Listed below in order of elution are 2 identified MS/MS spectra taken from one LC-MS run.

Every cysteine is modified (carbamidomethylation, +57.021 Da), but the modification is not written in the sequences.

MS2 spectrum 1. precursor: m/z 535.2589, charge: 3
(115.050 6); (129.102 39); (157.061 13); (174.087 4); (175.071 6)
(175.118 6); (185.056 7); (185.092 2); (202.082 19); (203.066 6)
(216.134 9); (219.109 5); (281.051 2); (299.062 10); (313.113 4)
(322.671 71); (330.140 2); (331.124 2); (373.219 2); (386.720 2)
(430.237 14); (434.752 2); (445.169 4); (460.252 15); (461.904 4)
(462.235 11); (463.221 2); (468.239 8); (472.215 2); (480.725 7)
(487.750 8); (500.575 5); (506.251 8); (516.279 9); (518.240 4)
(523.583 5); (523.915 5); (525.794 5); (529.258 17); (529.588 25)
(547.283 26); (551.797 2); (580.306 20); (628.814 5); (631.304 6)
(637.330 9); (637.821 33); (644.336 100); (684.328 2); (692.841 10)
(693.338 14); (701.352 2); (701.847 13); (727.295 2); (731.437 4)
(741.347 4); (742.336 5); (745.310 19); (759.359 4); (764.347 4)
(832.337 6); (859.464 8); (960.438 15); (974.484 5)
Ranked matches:
1. SNQN(deam)GKDSKPSSTPR (probable, 90%)
2. SNQ(deam)NGKDSKPSSTPR (unlikely, 5%)
What each peak is, assuming the first: 175.118: y1 +R, 373.219: y3 +TP, 460.252: y4 +S, 547.283: y5 +S, 644.336: y6 +P, 322.671: y6++, 386.720: y7++ +K, 859.464: y8 +S, 430.237: y8++, 974.484: y9 +D, 487.750: y9++, 551.797: y10++ +K, 580.306: y11++ +G, 637.821: y12++ +N(deam), 701.847: y13++ +Q, 468.239: y13+++, 506.251: y14+++ +N, 202.082: b2 +SN, 330.140: b3 +Q, 445.169: b4 +N(deam), 745.310: b7 +GKD, 832.337: b8 +S, 960.438: b9 +K, 480.725: b9++, 628.814: y12-H2O++, 692.841: y13-H2O++, 693.338: y13-NH3++, 185.056: b2-NH3, 313.113: b3-NH3, 727.295: b7-H2O, 472.215: b9-NH3++, 174.087: a2, 529.588: precursor-NH3+++, 157.061: int(SS-H2O), 175.071: int(SS), 185.092: int(PS), 203.066: int(DS), 216.134: int(SK)

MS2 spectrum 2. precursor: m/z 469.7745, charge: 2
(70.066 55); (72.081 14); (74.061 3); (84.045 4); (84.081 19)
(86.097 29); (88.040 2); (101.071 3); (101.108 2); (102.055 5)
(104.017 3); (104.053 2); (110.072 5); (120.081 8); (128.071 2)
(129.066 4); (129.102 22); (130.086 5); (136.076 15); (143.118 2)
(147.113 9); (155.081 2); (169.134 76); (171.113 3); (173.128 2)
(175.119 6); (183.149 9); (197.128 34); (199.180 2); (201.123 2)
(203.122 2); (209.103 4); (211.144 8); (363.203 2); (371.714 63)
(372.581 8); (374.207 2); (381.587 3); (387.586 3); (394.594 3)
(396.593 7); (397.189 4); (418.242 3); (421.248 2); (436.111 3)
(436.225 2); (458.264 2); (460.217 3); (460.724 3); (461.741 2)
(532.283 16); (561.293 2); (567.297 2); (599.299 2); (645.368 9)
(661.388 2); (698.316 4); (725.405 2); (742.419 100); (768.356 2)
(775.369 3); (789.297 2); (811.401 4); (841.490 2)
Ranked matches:
1. PVPLNSGVR (confident, 99%)
What each peak is: 175.119: y1 +R, 418.242: y4 +SGV, 532.283: y5 +N, 645.368: y6 +L, 742.419: y7 +P, 371.714: y7++, 841.490: y8 +V, 421.248: y8++, 197.128: b2 +PV, 363.203: y7-NH3++, 169.134: a2, 183.149: int(PL-CO), 211.144: int(PL), 70.066: immonium P, 72.081: immonium V, 86.097: immonium L/I

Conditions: organism=Homo sapiens. Experimental condition: material: glioblastoma cell line cells. Spectra were acquired by HCD fragmentation.